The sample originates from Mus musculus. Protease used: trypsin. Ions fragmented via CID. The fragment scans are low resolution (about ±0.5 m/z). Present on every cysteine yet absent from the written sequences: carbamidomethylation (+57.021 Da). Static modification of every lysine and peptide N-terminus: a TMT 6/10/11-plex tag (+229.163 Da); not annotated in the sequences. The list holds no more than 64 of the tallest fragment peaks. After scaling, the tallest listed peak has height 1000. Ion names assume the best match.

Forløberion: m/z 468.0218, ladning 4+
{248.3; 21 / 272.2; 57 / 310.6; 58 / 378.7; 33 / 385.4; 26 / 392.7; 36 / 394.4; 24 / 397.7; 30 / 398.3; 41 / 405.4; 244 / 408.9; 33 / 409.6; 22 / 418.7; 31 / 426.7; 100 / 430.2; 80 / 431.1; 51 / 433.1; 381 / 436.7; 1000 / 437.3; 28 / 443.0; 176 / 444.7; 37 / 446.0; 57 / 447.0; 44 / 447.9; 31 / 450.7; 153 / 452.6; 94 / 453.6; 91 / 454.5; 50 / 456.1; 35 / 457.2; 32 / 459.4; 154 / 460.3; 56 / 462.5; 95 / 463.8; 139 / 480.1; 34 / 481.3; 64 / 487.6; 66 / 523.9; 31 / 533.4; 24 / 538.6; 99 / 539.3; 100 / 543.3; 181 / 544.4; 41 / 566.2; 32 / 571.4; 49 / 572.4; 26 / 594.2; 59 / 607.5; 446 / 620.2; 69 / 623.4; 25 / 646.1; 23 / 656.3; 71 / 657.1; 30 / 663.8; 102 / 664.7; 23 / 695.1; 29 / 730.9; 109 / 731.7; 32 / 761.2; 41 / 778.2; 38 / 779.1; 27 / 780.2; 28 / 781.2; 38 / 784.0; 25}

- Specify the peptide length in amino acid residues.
  Number of residues: 14.

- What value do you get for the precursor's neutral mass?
  The neutral mass is 1868.058 Da, from (m/z − 1.00728) × 4.

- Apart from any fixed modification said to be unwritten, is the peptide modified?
  No, none to report.

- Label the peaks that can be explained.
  [(480.1, "y4"), (539.3, "y9²⁺"), (607.5, "y10²⁺ +H"), (405.4, "y10³⁺"), (663.8, "y11²⁺ +L"), (443.0, "y11³⁺"), (430.2, "b2 +TV"), (543.3, "b3 +I"), (656.3, "b4 +L"), (730.9, "b11²⁺"), (463.8, "parent-H2O⁴⁺"), (544.4, "b3 isotope")]

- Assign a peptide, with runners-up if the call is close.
    TVILHDRPEVAHPR: 95%

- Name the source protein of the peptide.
  SAFB-like transcription modulator (Sltm, Q8CH25), residues 852 to 865.

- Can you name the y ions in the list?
  y4, y9, y10 and y11.

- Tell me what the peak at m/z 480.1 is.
  m/z 480.1 represents y4, namely the last 4 residues (AHPR), charge 1+.